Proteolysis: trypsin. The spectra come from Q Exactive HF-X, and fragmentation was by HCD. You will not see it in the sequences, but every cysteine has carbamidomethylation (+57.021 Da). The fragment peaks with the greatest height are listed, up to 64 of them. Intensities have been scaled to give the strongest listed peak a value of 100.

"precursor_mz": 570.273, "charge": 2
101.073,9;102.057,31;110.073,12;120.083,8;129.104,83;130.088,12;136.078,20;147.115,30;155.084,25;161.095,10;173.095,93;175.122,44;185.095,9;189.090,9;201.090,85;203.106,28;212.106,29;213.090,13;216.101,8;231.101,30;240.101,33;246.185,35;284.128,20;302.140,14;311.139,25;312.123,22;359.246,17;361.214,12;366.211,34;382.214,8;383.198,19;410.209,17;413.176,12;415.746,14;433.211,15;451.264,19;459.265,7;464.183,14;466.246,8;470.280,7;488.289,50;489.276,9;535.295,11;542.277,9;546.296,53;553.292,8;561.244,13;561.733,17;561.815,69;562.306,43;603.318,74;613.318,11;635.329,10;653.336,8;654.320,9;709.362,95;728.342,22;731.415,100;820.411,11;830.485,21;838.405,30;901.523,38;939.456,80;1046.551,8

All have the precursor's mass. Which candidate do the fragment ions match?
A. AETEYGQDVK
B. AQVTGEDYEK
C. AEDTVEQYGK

A, i.e. AETEYGQDVK.

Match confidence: near certain
Annotation:
147.115,y1
246.185,y2
361.214,y3
489.276,y4
546.296,y5
709.362,y6
838.405,y7
939.456,y8
201.090,b2
302.140,b3
129.104,y1-H2O
130.088,y1-NH3
284.128,b3-H2O
413.176,b4-H2O
173.095,a2
464.183,internal-YGQD
101.073,Imm-Q
102.057,Imm-E
136.078,Imm-Y